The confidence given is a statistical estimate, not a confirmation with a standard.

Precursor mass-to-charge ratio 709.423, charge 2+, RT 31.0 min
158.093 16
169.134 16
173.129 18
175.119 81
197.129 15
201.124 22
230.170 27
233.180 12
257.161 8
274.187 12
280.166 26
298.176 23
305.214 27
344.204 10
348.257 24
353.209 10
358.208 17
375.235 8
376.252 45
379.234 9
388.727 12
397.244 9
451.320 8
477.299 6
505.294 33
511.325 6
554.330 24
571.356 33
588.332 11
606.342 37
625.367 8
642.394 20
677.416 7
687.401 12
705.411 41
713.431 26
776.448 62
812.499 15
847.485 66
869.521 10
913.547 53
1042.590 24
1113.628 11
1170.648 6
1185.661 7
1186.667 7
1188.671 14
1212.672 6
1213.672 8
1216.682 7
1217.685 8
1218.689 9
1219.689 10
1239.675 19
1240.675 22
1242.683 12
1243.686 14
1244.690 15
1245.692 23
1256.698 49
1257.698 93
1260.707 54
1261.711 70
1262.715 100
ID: [TMTpro]-AETVAAPVTVR (confident, 99%)
Modified residues: a TMTpro tag on the N-terminus
Formula: C56[13C]7H109N15[15N]2O19
Intensity explained: 56%
Cleavages seen: 9 of 10
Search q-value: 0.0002
Order not shown by the fragments: P7-V8
What each peak is:
175.119: y1
274.187: y2
375.235: y3
571.356: y5
642.394: y6
713.431: y7
812.499: y8
913.547: y9
1042.590: y10
376.252: b1
505.294: b2
606.342: b3
705.411: b4
776.448: b5
847.485: b6
158.093: y1-17
257.161: y2-17
358.208: y3-17
554.330: y5-17
625.367: y6-17
588.332: b3-18
687.401: b4-18
348.257: a1
477.299: a2
677.416: a4
169.134: int PV-28
173.129: int TV-28
197.129: int PV
201.124: int TV
280.166: int PVT-18
298.176: int PVT
397.244: int PVTV
305.214: tag ion

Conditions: Origin (species): Rattus norvegicus. Experimental condition: material: whole brain. The protease here was trypsin. The peptide ions were fragmented by HCD; the mass spectrometer was Orbitrap Fusion.